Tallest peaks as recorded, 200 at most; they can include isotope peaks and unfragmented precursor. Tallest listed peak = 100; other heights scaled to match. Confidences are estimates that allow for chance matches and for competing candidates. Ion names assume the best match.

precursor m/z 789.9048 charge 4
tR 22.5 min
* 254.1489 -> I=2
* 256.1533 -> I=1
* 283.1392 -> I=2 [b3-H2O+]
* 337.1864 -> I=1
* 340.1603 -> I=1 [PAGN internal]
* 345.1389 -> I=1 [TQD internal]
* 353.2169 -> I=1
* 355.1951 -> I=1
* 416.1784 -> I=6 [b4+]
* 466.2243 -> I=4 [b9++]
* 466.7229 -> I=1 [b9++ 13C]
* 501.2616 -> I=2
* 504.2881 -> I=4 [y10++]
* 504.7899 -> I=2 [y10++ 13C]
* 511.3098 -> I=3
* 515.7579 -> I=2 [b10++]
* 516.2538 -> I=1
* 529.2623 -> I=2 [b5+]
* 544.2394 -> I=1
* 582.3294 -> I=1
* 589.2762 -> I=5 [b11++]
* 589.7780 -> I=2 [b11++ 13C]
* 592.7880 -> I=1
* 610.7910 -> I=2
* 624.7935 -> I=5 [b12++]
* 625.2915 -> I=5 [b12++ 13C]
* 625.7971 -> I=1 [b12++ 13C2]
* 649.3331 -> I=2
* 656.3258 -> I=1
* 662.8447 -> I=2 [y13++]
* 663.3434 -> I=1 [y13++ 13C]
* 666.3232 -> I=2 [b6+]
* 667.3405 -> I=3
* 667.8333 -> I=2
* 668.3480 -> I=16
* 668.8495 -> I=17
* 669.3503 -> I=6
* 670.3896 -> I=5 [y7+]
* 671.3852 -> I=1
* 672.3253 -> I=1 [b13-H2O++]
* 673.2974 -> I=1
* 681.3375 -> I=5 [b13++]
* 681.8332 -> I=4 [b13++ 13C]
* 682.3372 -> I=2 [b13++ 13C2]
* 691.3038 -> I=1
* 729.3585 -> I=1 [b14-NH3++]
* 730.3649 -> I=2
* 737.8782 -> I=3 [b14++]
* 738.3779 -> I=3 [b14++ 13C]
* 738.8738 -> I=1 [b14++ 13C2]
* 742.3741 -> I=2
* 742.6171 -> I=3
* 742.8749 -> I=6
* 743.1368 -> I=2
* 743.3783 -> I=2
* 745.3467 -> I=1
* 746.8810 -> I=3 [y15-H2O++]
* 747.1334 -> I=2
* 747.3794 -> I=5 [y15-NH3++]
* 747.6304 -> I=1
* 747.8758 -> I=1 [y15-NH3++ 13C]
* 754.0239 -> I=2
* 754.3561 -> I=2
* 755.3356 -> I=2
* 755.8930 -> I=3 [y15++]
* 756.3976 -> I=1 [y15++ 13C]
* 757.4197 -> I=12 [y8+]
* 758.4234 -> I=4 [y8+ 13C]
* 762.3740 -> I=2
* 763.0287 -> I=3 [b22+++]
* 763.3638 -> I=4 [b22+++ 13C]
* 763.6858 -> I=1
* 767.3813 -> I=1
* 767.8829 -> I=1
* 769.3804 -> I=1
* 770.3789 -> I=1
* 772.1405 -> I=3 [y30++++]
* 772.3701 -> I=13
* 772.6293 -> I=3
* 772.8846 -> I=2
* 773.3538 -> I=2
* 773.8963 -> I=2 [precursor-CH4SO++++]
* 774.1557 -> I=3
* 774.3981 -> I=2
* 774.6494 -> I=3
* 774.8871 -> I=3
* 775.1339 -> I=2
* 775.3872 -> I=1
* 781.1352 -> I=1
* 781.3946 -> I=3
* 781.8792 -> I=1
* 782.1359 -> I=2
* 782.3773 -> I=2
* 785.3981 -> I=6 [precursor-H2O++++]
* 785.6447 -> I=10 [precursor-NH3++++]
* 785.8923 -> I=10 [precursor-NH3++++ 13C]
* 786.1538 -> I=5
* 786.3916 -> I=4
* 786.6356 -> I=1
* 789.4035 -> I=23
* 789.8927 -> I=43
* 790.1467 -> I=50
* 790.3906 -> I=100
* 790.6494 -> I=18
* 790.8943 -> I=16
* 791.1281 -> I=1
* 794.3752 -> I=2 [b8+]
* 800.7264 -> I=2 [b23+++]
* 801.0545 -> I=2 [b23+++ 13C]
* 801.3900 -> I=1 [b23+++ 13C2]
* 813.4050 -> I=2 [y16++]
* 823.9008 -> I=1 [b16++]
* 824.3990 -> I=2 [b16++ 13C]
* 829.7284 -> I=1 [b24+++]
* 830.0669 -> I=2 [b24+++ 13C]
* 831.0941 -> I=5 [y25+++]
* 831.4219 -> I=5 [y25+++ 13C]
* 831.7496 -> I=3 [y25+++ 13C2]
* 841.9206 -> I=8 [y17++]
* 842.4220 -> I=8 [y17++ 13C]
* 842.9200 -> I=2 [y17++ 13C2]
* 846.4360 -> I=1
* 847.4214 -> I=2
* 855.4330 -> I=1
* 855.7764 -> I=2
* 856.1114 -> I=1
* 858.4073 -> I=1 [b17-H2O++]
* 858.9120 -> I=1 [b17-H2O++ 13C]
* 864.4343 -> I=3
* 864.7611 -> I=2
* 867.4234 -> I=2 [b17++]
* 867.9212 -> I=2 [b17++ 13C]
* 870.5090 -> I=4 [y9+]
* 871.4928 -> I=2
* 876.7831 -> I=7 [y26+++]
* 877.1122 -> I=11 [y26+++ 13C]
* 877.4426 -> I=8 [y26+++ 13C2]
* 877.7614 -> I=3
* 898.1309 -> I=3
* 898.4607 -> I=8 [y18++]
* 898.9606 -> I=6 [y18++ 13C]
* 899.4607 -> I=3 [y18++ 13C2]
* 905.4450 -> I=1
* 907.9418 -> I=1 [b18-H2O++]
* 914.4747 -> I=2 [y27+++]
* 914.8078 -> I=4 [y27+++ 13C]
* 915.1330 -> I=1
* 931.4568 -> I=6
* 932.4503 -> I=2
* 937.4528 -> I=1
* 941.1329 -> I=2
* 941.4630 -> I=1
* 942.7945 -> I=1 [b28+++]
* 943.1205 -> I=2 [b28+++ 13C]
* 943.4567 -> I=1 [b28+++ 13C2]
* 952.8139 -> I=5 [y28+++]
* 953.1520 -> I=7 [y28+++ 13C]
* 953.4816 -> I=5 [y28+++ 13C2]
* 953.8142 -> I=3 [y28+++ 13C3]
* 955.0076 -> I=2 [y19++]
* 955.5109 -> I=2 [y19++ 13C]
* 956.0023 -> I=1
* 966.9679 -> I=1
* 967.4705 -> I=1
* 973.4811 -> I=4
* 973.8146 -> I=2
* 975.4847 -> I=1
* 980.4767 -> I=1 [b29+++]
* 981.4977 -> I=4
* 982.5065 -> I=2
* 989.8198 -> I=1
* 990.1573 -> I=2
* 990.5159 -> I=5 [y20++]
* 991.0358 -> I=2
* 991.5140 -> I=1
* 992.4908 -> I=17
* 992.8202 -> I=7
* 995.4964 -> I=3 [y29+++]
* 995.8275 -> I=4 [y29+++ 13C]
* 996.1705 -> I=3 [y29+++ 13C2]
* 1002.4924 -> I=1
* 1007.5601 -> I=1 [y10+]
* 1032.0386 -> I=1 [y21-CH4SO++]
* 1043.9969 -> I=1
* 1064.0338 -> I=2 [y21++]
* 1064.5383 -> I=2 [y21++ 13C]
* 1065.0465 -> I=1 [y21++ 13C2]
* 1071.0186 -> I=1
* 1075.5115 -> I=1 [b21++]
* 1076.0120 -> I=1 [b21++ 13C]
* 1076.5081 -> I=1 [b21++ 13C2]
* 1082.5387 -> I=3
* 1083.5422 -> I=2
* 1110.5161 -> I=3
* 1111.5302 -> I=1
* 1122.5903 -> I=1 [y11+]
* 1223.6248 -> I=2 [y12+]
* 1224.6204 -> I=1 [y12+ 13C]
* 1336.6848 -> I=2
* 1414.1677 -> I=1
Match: ATQDIHGAHVM[+15.9949]ALLGDSVTTDHISPAGNIAK (0.90)
Molecular formula: C134H218N40O46S
Calculated mass: 3155.5670 Da
Matched intensity: 38%
Cleavages seen: 25 of 30
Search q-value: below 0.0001
Precursor neutral mass: 3155.590 Da
Stretches of unproven order: G7-A8, P25-N28, A30-K31

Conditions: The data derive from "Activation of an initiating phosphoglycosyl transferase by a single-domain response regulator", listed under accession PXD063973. The sample was sourced from Myxococcus xanthus DK 1622. Cleavage enzyme: trypsin. Instrument: Orbitrap Exploris 480; fragmentation: HCD.